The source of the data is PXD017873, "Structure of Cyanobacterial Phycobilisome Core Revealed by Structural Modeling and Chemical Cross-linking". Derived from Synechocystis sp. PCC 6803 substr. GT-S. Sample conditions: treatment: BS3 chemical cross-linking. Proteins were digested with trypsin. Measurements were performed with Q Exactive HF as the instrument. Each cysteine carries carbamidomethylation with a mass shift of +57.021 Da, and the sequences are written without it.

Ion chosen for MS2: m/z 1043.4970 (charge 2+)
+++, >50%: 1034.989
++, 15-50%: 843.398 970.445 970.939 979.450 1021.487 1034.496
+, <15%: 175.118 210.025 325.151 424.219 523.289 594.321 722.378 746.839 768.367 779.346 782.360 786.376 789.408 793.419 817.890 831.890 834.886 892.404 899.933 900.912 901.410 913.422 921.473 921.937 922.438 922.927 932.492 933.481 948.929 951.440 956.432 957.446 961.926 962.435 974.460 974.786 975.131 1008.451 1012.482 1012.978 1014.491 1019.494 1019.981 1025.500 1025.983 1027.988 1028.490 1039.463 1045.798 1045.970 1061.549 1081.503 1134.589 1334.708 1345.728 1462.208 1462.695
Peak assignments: none made
Hits: no confident match
Precursor neutral mass: 2084.979 Da